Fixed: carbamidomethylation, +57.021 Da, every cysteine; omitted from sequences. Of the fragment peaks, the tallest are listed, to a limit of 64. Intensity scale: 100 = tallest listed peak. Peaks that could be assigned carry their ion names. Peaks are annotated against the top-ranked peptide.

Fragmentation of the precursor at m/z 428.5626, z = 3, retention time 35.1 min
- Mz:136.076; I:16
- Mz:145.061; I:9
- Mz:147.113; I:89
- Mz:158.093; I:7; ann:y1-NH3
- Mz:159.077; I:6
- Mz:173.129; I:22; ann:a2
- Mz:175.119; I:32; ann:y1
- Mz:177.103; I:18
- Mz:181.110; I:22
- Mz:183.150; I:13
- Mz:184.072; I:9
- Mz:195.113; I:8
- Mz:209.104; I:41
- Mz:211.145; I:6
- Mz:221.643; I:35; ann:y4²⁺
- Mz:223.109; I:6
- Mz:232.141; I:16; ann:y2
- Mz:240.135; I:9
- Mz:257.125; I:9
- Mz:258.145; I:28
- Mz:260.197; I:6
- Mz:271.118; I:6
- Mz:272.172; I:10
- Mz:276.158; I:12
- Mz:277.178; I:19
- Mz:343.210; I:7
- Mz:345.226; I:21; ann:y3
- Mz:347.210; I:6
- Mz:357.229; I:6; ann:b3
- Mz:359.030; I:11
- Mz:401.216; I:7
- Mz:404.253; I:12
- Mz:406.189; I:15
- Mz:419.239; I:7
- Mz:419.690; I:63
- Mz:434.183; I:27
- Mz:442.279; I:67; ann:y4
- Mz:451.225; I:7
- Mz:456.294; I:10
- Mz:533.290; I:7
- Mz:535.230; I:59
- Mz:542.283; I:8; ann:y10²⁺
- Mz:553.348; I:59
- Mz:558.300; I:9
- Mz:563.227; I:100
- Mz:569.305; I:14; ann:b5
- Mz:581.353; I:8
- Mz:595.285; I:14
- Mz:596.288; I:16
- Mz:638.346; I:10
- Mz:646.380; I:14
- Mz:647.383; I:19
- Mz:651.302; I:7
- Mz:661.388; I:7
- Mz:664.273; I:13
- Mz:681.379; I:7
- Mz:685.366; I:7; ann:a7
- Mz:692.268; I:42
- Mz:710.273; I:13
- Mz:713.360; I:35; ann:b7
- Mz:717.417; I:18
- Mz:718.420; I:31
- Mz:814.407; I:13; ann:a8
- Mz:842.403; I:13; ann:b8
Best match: TVRPDSGEPLGR
ID confidence: high
Modifications: none | Formula: C53H90N18O19 | Monoisotopic mass: 1282.6630 Da | Error: +2.3 ppm | Intensity explained: 23% | Bond coverage: 8 of 11 | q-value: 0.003 | Observed mass: 1282.666 Da | Termini: one end was not made by the enzyme

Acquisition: The analysed material came from Bombyx mori. The sample: material: whole animal; time: pupa, day 3 post-pupation; stage: pupa. The protein sample was treated with trypsin for digestion. Instrument used: Orbitrap Exploris 480. Fragmentation used: HCD.